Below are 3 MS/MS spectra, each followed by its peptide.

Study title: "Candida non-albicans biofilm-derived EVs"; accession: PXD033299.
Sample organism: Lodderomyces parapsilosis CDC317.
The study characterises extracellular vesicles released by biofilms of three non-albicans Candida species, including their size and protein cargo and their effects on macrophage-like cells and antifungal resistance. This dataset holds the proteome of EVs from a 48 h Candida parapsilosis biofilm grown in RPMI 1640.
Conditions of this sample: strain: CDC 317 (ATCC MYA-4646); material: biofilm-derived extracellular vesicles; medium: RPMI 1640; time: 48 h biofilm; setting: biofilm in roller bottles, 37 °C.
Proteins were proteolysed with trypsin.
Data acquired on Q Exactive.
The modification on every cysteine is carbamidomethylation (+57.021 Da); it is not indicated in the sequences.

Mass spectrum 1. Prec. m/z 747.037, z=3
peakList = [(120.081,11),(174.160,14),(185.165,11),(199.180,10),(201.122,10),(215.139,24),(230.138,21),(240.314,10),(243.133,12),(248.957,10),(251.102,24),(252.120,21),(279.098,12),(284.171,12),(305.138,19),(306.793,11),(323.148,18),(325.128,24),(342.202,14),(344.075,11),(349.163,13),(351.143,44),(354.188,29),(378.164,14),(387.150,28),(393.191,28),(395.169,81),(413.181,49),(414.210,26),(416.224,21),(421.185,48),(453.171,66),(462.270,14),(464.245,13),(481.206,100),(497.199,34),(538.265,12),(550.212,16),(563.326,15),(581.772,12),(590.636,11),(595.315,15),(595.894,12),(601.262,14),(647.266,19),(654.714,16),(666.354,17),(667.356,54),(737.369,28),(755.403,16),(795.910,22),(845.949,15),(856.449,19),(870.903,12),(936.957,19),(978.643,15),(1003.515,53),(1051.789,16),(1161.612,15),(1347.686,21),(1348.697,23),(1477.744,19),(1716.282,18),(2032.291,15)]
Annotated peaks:
- y2 +HK, 284.17
- y7, 755.40
- y8 +T, 856.45
- y9 +F, 1003.52
- y13, 1347.69
- b4, 387.15
- b5 +Y, 550.21
- imm. F, 120.08
- y13 13C, 1348.70
Proposed peptide: DGVDYVIESTGVFTTLEGAHK at M+1
Estimated confidence: 90%
Calculated mass: 2237.0852 Da
Matched intensity: 14%
Precursor neutral mass: 2238.089 Da (M+1 peak)

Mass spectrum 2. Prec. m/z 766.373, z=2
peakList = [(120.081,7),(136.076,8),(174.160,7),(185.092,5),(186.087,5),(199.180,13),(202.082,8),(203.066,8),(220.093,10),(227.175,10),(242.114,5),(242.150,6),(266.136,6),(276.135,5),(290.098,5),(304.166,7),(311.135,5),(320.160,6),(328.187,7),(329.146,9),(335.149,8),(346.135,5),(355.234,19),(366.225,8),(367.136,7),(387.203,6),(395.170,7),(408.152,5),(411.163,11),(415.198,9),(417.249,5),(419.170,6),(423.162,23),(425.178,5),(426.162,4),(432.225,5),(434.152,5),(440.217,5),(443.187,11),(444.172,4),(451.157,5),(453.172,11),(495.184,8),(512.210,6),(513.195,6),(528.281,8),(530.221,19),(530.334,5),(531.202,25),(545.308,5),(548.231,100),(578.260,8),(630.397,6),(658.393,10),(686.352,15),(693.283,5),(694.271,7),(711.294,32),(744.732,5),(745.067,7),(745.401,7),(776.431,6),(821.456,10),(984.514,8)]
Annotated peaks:
- y2 +NS, 220.09
- y6, 548.23
- y7 +Y, 711.29
- b2 +LL, 227.18
- b3 +Q, 355.23
- b6 +FGV, 658.39
- b7 +Y, 821.46
- b8 +Y, 984.51
- y2-H2O, 202.08
- y2-NH3, 203.07
- y3-NH3, 290.10
- y4-H2O, 346.14
- y5-NH3, 434.15
- y6-H2O, 530.22
- y6-NH3, 531.20
- y7-H2O, 693.28
- y7-NH3, 694.27
- a2, 199.18
- a6, 630.40
- int(PS), 185.09
- int(PSG), 242.11
- int(LQ), 242.15
- int(QF), 276.14
- int(FGV), 304.17
- int(GVY), 320.16
- int(PSGS), 329.15
- int(QFGV), 432.23
- int(PSGSN), 443.19
- imm. F, 120.08
- imm. Y, 136.08
Proposed peptide: LLQFGVYYPSGSNS
Estimated confidence: 90%
Calculated mass: 1530.7355 Da
Matched intensity: 61%
Precursor neutral mass: 1530.731 Da

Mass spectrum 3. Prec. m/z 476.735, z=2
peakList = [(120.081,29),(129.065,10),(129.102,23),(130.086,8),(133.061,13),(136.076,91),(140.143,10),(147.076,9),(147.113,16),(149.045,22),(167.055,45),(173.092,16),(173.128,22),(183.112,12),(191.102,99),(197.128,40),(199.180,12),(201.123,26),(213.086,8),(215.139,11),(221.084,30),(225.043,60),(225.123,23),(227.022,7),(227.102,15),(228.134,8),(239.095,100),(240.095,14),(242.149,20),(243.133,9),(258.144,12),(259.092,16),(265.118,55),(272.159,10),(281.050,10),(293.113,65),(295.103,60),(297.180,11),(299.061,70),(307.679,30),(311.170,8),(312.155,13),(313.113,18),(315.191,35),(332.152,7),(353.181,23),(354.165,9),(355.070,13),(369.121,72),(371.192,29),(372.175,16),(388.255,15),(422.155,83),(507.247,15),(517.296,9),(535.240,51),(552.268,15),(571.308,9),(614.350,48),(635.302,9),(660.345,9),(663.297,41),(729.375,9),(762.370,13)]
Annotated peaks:
- y2 +TA, 191.10
- b2 +YE, 293.11
- b3 +E, 422.16
- b4 +L, 535.24
- b5 +Q, 663.30
- b6 +V, 762.37
- y2-H2O, 173.09
- y3-H2O, 272.16
- a2, 265.12
- a4, 507.25
- a5, 635.30
- int(ELQ-H2O), 353.18
- int(EEL-H2O), 354.17
- int(ELQ), 371.19
- int(EEL), 372.18
- imm. Y, 136.08
Proposed peptide: YEELQVTA
Estimated confidence: 95%
Calculated mass: 951.4549 Da
Matched intensity: 36%
Precursor neutral mass: 951.455 Da